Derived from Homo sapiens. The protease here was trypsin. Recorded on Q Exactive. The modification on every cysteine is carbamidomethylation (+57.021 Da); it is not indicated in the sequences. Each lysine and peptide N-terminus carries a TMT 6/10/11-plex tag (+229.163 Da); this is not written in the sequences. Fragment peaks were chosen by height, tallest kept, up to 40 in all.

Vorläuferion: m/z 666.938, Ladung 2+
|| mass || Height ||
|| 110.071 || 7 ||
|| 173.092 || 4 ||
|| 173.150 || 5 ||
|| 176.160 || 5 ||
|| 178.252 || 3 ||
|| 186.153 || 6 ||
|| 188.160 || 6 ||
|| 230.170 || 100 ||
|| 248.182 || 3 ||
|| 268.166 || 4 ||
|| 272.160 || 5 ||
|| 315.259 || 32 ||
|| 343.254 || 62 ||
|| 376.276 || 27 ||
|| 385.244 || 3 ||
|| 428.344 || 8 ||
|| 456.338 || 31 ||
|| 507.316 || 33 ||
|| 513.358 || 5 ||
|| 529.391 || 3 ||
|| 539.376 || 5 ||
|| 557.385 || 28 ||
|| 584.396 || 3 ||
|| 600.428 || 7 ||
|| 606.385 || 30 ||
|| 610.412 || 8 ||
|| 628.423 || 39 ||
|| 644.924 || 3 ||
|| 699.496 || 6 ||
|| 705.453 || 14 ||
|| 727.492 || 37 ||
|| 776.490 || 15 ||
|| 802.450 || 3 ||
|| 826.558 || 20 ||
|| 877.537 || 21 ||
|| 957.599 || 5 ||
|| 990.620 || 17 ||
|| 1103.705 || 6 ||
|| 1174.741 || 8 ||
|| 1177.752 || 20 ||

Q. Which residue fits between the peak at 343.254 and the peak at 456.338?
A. Observed 113.084, residue mass 113.084, matched to leucine or isoleucine (L/I).

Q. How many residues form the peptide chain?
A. A total of 8 residues.

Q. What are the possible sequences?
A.
* LITAVVMK, 0.99

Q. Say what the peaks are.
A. internal-TA = 173.092 | intact tag = 230.170 | internal-TAV = 272.160 | a1 = 315.259 | b1 = 343.254 | y1 = 376.276 | internal-ITAV = 385.244 | a2 = 428.344 | b2 = 456.338 | y2 = 507.316 | a3 = 529.391 | b3-H2O = 539.376 | b3 = 557.385 | a4 = 600.428 | y3 = 606.385 | b4-H2O = 610.412 | b4 = 628.423 | a5 = 699.496 | y4 = 705.453 | b5 = 727.492 | y5 = 776.490 | b6 = 826.558 | y6 = 877.537 | b7 = 957.599 | y7 = 990.620

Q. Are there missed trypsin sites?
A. Zero missed sites.

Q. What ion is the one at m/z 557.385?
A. m/z 557.385 is assigned as b3, that is, the first 3 residues (LIT), charge 1+.

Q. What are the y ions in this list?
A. y1, y2, y3, y4, y5, y6 and y7.

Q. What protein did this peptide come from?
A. Protein transport protein Sec31A (SEC31A, O94979), residues 628 to 635.